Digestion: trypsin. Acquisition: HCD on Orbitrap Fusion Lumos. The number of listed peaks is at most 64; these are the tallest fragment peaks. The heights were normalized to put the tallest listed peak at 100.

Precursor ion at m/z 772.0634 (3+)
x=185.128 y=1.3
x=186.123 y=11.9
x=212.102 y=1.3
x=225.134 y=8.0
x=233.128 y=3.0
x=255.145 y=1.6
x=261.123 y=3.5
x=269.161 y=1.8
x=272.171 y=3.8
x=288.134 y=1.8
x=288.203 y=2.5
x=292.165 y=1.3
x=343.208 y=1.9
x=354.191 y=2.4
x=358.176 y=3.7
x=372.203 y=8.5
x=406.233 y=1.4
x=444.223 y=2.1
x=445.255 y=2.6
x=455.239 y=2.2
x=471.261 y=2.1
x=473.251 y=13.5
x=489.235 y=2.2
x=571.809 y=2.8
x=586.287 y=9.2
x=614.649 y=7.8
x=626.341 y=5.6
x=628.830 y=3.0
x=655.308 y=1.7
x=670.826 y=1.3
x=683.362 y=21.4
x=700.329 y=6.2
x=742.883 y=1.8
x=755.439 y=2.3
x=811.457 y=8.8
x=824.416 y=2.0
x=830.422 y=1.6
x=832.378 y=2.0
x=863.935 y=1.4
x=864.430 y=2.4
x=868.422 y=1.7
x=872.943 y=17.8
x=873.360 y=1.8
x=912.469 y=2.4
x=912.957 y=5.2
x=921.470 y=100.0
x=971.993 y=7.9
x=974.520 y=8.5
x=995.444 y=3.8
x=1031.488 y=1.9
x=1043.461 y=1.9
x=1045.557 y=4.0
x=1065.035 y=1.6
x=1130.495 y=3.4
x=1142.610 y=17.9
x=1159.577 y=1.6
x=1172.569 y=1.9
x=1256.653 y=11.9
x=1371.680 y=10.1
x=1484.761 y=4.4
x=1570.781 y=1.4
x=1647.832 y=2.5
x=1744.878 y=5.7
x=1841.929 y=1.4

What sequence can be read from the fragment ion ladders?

Converting the precursor at m/z 772.0634 (3+) to neutral mass gives 2313.168 Da.

y ladder from the C-terminus, baseline water + proton = 19.018:
y2 272.171: +253.153 = a gap consistent with P + R
y3 343.208: +71.037 = A
y5 626.341: +283.133 = a gap consistent with P + W
y6 683.362: +57.021 = G
y7 811.457: +128.095 = K
y8 974.520: +163.063 = Y
y9 1045.557: +71.037 = A
y10 1142.610: +97.053 = P
y11 1256.653: +114.043 = N
y12 1371.680: +115.027 = D
y13 1484.761: +113.081 = L/I
y14 1647.832: +163.071 = Y
y15 1744.878: +97.046 = P
y16 1841.929: +97.051 = P
MH+ exceeds the last y ion by 472.25, corresponding to a stretch that the mass alone does not identify

The b ladder begins at 1.007 (a proton) and is read from the N-terminus:
b2 186.123: +185.116 = a gap consistent with G + K
b3 372.203: +186.080 = W
b4 473.251: +101.048 = T
b? 830.422: +357.171 = a stretch that the mass alone does not identify
b? 1172.569: +342.147 = a stretch that the mass alone does not identify

That gives [185.116]WTPPYLDNPAYKG[283.133]A[253.153]; these steps do not settle the rest. L = Leu or Ile.

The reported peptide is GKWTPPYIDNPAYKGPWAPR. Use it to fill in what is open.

GK weighs 185.116, for the gap of 185.116.
PW weighs 283.132, for the gap of 283.133.
PR weighs 253.154, for the gap of 253.153.
The whole peptide comes to 2313.169 Da, against 2313.168 measured.

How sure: 99%
Peak identities: 272.171 is y2 | 343.208 is y3 | 626.341 is y5 | 683.362 is y6 | 811.457 is y7 | 406.233 is y7^2+ | 974.520 is y8 | 1045.557 is y9 | 1142.610 is y10 | 571.809 is y10^2+ | 1256.653 is y11 | 628.830 is y11^2+ | 1371.680 is y12 | 1484.761 is y13 | 742.883 is y13^2+ | 1647.832 is y14 | 824.416 is y14^2+ | 1744.878 is y15 | 872.943 is y15^2+ | 1841.929 is y16 | 921.470 is y16^2+ | 971.993 is y17^2+ | 1065.035 is y18^2+ | 186.123 is b2 | 372.203 is b3 | 473.251 is b4 | 830.422 is b7 | 1172.569 is b10 | 255.145 is y2-17 | 863.935 is y15-18^2+ | 864.430 is y15-17^2+ | 912.469 is y16-18^2+ | 912.957 is y16-17^2+ | 354.191 is b3-18 | 455.239 is b4-18 | 445.255 is a4 | 212.102 is int NP | 233.128 is int PY-28 | 261.123 is int PY | 288.134 is int WT | 292.165 is int YK | 358.176 is int PPY | 471.261 is int PPYI | 489.235 is int PYID | 586.287 is int PPYID | 700.329 is int PPYIDN